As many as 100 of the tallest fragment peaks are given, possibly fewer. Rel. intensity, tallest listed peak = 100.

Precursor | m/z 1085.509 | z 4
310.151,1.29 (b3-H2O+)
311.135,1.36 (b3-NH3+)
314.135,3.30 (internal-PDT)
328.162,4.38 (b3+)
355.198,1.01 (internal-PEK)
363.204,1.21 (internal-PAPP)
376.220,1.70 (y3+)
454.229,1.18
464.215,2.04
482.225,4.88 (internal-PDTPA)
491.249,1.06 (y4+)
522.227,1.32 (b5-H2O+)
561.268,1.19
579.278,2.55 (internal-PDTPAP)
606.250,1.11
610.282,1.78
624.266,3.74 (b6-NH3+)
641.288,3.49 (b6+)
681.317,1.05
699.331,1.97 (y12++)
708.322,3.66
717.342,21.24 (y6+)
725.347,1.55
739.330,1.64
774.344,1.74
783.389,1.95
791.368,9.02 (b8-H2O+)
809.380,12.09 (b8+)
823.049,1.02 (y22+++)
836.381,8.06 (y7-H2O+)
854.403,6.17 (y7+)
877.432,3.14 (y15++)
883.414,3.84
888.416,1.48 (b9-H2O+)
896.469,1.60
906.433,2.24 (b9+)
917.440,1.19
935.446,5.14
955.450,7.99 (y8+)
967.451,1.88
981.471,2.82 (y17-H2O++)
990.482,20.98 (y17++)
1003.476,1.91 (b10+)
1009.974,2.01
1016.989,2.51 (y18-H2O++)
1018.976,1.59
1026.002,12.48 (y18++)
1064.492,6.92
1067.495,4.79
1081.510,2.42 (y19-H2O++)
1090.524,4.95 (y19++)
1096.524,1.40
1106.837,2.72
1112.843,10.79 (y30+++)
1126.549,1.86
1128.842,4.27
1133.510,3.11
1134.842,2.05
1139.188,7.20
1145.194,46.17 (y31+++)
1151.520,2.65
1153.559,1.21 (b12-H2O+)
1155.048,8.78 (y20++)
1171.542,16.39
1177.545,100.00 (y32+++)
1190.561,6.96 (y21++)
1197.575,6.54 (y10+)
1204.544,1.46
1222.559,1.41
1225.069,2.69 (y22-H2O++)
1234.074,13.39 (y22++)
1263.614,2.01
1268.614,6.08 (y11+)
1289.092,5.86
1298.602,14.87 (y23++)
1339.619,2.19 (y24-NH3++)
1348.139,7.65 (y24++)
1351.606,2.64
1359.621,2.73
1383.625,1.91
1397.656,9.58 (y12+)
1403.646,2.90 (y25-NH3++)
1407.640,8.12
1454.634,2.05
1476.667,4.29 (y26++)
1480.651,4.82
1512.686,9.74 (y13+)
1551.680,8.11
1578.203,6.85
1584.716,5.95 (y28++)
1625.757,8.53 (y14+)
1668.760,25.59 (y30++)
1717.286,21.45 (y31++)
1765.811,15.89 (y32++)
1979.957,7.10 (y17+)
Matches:
- QAQPDTPAPPPASEEQVESAEEAPEKLDEALETHPEDTQK	near certain
Mods: none
Elemental formula: C183H284N48O74
Backbone bonds with an ion: 26 of 39
Protein match: Dense granule protein GRA11 (TGRH88_009390, A0A7J6KCG8)
Protein's organism: Toxoplasma gondii
Precursor neutral mass: 4338.007 Da

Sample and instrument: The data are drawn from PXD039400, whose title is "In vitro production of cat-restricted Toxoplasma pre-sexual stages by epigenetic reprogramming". Species in the dataset: Homo sapiens and Toxoplasma gondii RH. Sample conditions: strain: RH AP2XII-1 mAID / AP2XI-2 mAID; material: infected human foreskin fibroblast cells; genotype: AP2XII-1 and AP2XI-2 conditional double knockdown (auxin-inducible degron); treatment: indole-3-acetic acid (AP2 depletion); time: 48 h; medium: DMEM with 10% fetal bovine serum. The proteins were cleaved with trypsin. The measurements were made on Q Exactive HF.